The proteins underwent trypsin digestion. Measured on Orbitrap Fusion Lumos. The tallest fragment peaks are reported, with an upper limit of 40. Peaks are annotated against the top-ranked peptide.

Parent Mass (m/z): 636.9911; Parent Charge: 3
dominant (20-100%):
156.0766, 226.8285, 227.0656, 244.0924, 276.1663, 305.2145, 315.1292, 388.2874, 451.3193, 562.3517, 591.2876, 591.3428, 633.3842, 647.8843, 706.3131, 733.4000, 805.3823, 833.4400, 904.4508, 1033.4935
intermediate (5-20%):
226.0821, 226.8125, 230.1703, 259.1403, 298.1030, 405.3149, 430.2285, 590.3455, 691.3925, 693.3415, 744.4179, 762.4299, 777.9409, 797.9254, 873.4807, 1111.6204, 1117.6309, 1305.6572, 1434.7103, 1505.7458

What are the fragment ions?
226.0821 is b(2)-H2O | 227.0656 is b(2)-NH3 | 244.0924 is b(2) | 259.1403 is y(2)-NH3 | 276.1663 is y(2) | 298.1030 is b(3)-NH3 | 305.2145 is whole tag | 315.1292 is b(3) | 430.2285 is b(5)-NH3^2 | 562.3517 is int. EK(+304.21) | 591.2876 is y(4) | 633.3842 is int. AEK(+304.21) | 691.3925 is int. EK(+304.21)E | 706.3131 is y(5) | 733.4000 is y(9)^2 | 762.4299 is int. AEK(+304.21)E | 797.9254 is y(10)^2 | 805.3823 is y(6) | 833.4400 is y(11)^2 | 904.4508 is y(7) | 1033.4935 is y(8)

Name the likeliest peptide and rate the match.
DQAEK(+304.21)EVVDWETR, 0.99

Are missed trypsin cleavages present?
1, C-terminal to K5.